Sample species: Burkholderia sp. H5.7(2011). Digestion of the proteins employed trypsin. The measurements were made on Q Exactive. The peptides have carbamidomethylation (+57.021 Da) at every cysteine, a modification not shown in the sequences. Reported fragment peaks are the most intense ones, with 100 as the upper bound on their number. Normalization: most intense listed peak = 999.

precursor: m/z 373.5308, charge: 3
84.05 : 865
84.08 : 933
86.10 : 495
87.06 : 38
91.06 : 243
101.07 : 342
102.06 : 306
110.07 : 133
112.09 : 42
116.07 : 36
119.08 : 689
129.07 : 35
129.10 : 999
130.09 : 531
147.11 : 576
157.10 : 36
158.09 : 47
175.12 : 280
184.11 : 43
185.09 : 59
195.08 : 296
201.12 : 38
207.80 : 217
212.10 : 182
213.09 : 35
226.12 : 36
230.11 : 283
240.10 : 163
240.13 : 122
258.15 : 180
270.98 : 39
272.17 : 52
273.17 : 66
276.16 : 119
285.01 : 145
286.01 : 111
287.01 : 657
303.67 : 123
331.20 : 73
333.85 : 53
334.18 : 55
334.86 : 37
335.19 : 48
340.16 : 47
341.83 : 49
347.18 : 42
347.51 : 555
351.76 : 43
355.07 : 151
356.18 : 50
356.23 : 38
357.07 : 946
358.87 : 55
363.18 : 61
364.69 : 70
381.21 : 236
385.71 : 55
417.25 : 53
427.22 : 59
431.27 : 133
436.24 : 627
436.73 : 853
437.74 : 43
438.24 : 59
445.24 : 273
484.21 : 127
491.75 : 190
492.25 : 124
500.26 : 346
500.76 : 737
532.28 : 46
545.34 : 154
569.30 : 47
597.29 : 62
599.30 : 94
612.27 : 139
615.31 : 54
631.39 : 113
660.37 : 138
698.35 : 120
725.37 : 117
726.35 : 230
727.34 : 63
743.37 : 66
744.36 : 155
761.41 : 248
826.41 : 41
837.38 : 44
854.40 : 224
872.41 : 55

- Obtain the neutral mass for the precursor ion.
  Taking the proton mass 1.00728 off the m/z and then multiplying by 3 gives 1117.571 Da.

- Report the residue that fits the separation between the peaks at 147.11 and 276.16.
  For a gap of 129.05, the match is glutamate (E), with residue mass 129.04.

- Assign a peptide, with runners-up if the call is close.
  TQQTDRIEK
Confidence in the match: secure
Other contenders: n/a

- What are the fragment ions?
  84.05 [immonium E-H2O] | 84.08 [immonium K-NH3] | 86.10 [immonium L/I] | 101.07 [immonium Q] | 102.06 [immonium E] | 112.09 [immonium R-NH3] | 129.10 [y1-H2O] | 130.09 [y1-NH3] | 147.11 [y1] | 212.10 [b2-H2O] | 213.09 [b2-NH3] | 230.11 [b2] | 258.15 [y2-H2O] | 273.17 [y4 2+] | 276.16 [y2] | 340.16 [b3-H2O] | 381.21 [y6 2+] | 436.24 [y7-H2O 2+] | 436.73 [y7-NH3 2+] | 445.24 [y7 2+] | 500.26 [y8-H2O 2+] | 500.76 [y8-NH3 2+] | 545.34 [y4] | 660.37 [y5] | 761.41 [y6] | 826.41 [b7-NH3]

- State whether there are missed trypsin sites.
  Missed cleavages: 1; C-terminal to R6.

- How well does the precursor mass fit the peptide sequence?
  Computed m/z 373.5315, giving -1.9 ppm error.